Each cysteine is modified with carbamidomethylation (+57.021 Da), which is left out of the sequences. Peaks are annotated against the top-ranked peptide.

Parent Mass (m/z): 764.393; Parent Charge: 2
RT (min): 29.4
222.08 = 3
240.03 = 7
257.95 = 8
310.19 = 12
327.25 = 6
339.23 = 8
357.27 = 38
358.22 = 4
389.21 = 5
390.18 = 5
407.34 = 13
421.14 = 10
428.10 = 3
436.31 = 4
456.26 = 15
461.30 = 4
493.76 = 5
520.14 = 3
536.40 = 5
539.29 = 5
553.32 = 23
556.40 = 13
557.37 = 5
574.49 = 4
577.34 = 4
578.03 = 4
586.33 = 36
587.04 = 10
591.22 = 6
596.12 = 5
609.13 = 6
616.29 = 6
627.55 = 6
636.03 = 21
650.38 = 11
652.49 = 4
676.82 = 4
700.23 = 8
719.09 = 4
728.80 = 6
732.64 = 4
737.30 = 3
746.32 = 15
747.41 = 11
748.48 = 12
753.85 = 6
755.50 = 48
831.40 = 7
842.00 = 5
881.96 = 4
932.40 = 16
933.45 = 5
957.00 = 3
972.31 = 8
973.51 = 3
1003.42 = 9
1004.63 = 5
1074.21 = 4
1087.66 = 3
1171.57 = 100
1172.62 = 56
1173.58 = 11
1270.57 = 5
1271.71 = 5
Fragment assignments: 556.40 is y5; 831.40 is y7 +CD; 932.40 is y8 +T; 1003.42 is y9 +A; 1171.57 is y11 +PA; 586.33 is y11 2+; 1270.57 is y12 +V; 636.03 is y12 2+; 257.95 is b2 +EK; 357.27 is b3 +V; 972.31 is b9; 327.25 is y3-H2O; 539.29 is y5-NH3; 407.34 is y7-H2O 2+; 240.03 is b2-H2O; 339.23 is b3-H2O; 436.31 is b4-H2O; 755.50 is p-H2O 2+; 358.22 is b3 isotope; 557.37 is y5 isotope; 933.45 is y8 isotope; 973.51 is b9 isotope; 1172.62 is y11 isotope; 1271.71 is y12 isotope
Peptide call: EKVPAATCDNPVAR, probability 99%
Mods: only the fixed ones | Formula: C63H106N20O22S | Calculated monoisotopic mass: 1526.7511 Da | Matched intensity: 62% | Bond coverage: 6 of 13 | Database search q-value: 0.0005 | Measured neutral mass: 1526.771 Da

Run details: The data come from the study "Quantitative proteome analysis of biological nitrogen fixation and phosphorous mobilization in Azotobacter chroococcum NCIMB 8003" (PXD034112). Sample conditions: organism: Azotobacter chroococcum; strain: NCIMB 8003; material: cells. The peptides result from digestion with trypsin. The mass spectrometer used was Orbitrap Fusion, with CID as the fragmentation method. Low-resolution MS/MS; allow 0.5 m/z on fragment masses.